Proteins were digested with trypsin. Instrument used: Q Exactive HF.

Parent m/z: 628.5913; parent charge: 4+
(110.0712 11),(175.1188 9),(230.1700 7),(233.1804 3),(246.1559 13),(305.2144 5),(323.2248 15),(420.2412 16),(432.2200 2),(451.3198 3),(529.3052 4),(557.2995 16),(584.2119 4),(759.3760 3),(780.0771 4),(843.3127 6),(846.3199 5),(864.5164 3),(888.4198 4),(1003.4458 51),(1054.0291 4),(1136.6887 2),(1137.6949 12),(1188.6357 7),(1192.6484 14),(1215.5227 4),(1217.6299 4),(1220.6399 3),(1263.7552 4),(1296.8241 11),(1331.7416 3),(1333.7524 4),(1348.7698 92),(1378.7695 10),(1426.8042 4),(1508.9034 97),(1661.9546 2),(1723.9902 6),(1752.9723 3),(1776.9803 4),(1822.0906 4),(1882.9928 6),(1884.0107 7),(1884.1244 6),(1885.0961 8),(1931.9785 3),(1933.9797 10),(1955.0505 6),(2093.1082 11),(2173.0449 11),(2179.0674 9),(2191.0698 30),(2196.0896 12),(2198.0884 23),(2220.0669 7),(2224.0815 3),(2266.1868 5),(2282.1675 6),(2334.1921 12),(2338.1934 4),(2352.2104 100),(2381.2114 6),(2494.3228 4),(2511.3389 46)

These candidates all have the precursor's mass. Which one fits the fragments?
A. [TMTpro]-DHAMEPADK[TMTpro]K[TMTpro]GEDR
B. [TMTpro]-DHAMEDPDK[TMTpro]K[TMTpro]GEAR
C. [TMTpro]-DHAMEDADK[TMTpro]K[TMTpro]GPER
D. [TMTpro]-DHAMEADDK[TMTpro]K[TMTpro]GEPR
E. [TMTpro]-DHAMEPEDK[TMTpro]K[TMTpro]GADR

[TMTpro]-DHAMEDPDK[TMTpro]K[TMTpro]GEAR, candidate B. b and y ions matched: 8 for A, 16 for B, 10 for C, 8 for D and 8 for E.

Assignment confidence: 99%
Peaks accounted for:
175.1188 → y1 +R
246.1559 → y2 +A
432.2200 → y4 +GE
864.5164 → y5 +K[TMTpro]
1296.8241 → y6 +K[TMTpro]
1508.9034 → y8 +PD
1752.9723 → y10 +ED
1884.0107 → y11 +M
1955.0505 → y12 +A
420.2412 → b1 +[TMTpro]-D
557.2995 → b2 +H
759.3760 → b4 +AM
888.4198 → b5 +E
1003.4458 → b6 +D
1215.5227 → b8 +PD
2266.1868 → b12
529.3052 → a2
2511.3389 → p
1263.7552 → internal PDK[TMTpro]K[TMTpro]GE
110.0712 → imm. H
305.2144 → intact tag